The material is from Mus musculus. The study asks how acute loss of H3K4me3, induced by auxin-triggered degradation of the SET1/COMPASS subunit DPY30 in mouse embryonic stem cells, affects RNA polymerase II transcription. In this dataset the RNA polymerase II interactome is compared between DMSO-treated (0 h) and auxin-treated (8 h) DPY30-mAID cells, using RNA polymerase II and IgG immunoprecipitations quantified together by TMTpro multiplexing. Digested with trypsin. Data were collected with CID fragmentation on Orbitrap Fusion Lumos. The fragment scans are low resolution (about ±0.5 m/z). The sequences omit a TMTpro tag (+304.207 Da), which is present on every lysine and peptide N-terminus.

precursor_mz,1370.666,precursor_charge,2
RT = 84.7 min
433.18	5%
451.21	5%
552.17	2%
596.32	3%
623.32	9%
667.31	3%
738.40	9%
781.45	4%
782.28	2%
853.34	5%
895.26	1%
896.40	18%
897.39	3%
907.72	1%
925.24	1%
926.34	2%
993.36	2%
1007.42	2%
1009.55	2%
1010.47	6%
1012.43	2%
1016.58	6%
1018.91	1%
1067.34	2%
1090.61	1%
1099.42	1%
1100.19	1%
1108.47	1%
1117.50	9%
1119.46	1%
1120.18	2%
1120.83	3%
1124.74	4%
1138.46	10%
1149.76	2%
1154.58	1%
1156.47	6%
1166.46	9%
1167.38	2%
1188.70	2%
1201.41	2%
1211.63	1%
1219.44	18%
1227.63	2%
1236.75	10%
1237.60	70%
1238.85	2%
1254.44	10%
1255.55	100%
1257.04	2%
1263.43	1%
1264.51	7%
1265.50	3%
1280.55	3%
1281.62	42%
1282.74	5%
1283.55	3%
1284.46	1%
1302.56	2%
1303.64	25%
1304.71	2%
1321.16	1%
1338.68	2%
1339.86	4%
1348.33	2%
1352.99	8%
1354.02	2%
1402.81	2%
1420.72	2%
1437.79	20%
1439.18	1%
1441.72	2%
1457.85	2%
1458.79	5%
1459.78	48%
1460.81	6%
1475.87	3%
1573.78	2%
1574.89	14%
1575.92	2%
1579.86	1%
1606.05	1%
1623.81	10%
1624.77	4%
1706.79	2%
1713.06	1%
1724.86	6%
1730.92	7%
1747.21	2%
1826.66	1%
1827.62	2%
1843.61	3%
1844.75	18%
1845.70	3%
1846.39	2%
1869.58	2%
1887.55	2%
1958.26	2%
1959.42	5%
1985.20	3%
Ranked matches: {"QYANDNGVDGVWTYDDATK": "99%"}
Modified residues: only the fixed ones
Monoisotopic mass: 2739.3273 Da
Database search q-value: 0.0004
Organism: Streptococcus sp.
Order not fixed by the main ion series: G7-V8
Assigned peaks:
433.18 b1
451.21 y1
552.17 y2
596.32 b2
623.32 y3
667.31 b3
738.40 y4
781.45 b4
782.28 b4 iso1
853.34 y5
896.40 b5
897.39 b5 iso1
1010.47 b6
1016.58 y6
1117.50 y7
1138.46 a8
1166.46 b8
1167.38 b8 iso1
1264.51 b9-NH3
1265.50 b9-NH3 iso1
1281.62 b9
1282.74 b9 iso1
1303.64 y8
1304.71 y8 iso1
1338.68 b10
1420.72 b11-NH3
1437.79 b11
1441.72 y10-H2O
1459.78 y10
1460.81 y10 iso1
1574.89 y11
1575.92 y11 iso1
1623.81 b12
1624.77 b12 iso1
1706.79 b13-H2O
1724.86 b13
1730.92 y13
1844.75 y14
1845.70 y14 iso1